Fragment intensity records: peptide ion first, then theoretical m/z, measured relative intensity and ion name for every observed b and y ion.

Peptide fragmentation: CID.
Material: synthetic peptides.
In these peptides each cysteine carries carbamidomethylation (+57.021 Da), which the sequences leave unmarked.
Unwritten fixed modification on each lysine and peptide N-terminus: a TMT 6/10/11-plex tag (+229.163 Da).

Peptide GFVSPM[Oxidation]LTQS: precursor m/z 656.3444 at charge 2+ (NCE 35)
* (234.108, 17) "y2"
* (335.156, 19) "y3"
* (434.260, 6) "b2"
* (448.240, 6) "y4"
* (533.328, 70) "b3"
* (595.276, 43) "y5"
* (620.361, 100) "b4"
* (692.328, 51) "y6"
* (779.360, 43) "y7"
* (864.449, 40) "b6"
* (878.429, 4) "y8"
* (977.533, 83) "b7"
* (1078.580, 83) "b8"

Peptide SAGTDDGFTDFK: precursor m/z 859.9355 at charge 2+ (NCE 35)
* (317.202, 6) "b1"
* (376.276, 9) "y1"
* (388.239, 6) "b2"
* (445.261, 4) "b3"
* (523.344, 100) "y2"
* (546.308, 5) "b4"
* (638.371, 6) "y3"
* (661.335, 51) "b5"
* (739.419, 8) "y4"
* (776.362, 89) "b6"
* (833.384, 5) "b7"
* (886.487, 2) "y5"
* (943.509, 75) "y6"
* (980.452, 6) "b8"
* (1058.536, 36) "y7"
* (1081.500, 3) "b9"
* (1173.562, 5) "y8"
* (1196.527, 72) "b10"
* (1274.610, 2) "y9"
* (1331.632, 7) "y10"
* (1343.595, 5) "b11"
* (1402.669, 6) "y11"

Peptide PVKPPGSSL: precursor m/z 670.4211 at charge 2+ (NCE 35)
* (426.291, 17) "b2"
* (440.805, 4) "b4 2+"
* (457.779, 1) "y7 2+"
* (460.240, 7) "y5"
* (489.331, 1) "b5 2+"
* (517.842, 18) "b6 2+"
* (557.293, 100) "y6"
* (561.358, 39) "b7 2+"
* (604.874, 21) "b8 2+"
* (783.549, 83) "b3"
* (880.602, 1) "b4"
* (914.551, 19) "y7"
* (1013.619, 3) "y8"
* (1121.708, 1) "b7"

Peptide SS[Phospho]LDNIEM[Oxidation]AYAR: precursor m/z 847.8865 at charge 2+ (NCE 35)
* (246.156, 2) "y2"
* (317.202, 12) "b1"
* (409.219, 6) "y3"
* (480.257, 9) "y4"
* (484.201, 12) "b2"
* (549.748, 1) "y9 2+"
* (597.285, 5) "b3"
* (627.292, 22) "y5"
* (689.789, 4) "y11 2+"
* (712.312, 66) "b4"
* (756.334, 25) "y6"
* (826.355, 20) "b5"
* (869.419, 8) "y7"
* (939.439, 19) "b6"
* (983.461, 100) "y8"
* (1068.481, 19) "b7"
* (1098.488, 33) "y9"
* (1211.573, 46) "y10"
* (1215.517, 4) "b8"
* (1286.554, 6) "b9"
* (1378.571, 5) "y11"
* (1449.617, 7) "b10"
* (1520.654, 8) "b11"

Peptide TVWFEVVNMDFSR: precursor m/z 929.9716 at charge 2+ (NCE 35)
* (331.218, 33) "b1"
* (409.219, 77) "y3"
* (430.286, 54) "b2"
* (524.246, 10) "y4"
* (616.366, 55) "b3"
* (622.292, 2) "y10 2+"
* (655.287, 9) "y5"
* (715.332, 2) "y11 2+"
* (763.434, 46) "b4"
* (764.866, 17) "y12 2+"
* (769.330, 35) "y6"
* (868.398, 49) "y7"
* (892.477, 100) "b5"
* (967.467, 59) "y8"
* (991.545, 69) "b6"
* (1090.613, 50) "b7"
* (1096.509, 55) "y9"
* (1204.656, 21) "b8"
* (1243.578, 83) "y10"
* (1335.697, 12) "b9"
* (1429.657, 96) "y11"
* (1450.724, 67) "b10"
* (1528.725, 39) "y12"
* (1597.792, 4) "b11"
* (1684.824, 6) "b12"